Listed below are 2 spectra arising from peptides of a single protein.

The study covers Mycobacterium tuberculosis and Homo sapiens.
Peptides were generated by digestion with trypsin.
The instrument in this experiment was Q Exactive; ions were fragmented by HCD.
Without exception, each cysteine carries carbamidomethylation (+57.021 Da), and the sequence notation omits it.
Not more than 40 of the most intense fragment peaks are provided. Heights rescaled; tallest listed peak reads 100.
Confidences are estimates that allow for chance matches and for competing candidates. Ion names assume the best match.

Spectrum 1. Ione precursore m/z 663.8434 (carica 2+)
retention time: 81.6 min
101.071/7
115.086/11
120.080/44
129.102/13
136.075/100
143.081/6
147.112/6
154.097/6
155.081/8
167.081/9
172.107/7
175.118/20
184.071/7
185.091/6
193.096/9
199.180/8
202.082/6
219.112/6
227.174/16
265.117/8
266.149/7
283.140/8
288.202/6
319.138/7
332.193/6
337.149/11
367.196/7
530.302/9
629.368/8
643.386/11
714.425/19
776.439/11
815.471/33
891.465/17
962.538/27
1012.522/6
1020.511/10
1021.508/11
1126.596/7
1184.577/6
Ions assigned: y1 at 175.118 | y2 at 288.202 | y4 at 530.302 | y5 at 643.386 | y6 at 714.425 | y7 at 815.471 | y8 at 962.538 | b3 at 202.082 | b3-H2O at 184.071 | immonium Q at 101.071 | immonium F at 120.080 | immonium Y at 136.075
Best candidate: GSGYFTAIQNLR (0.99)

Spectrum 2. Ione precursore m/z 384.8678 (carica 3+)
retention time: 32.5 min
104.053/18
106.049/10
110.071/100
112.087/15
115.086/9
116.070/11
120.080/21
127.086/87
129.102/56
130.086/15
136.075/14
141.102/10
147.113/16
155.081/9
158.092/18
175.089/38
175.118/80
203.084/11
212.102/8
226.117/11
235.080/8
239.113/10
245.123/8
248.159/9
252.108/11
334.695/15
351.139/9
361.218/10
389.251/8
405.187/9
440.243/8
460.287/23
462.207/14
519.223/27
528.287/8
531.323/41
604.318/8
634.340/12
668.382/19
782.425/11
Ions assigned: y1 at 175.118 | y3 at 361.218 | y4 at 460.287 | y5 at 531.323 | y6 at 668.382 | y6^2+ at 334.695 | y7 at 782.425 | y8^2+ at 440.243 | b2 at 203.084 | y1-NH3 at 158.092 | y2-NH3 at 245.123 | a2 at 175.089 | PN internal at 212.102 | NH internal at 252.108 | immonium M at 104.053 | immonium H at 110.071 | immonium R-NH3 at 112.087
Best candidate: AMAPNHAVVSR (0.99)

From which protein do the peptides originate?
Lactotransferrin (LTF, P02788, Homo sapiens).

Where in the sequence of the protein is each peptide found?
GSGYFTAIQNLR (340-351), AMAPNHAVVSR (611-621).

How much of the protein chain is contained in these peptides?
3% of the sequence (23 out of 710 residues).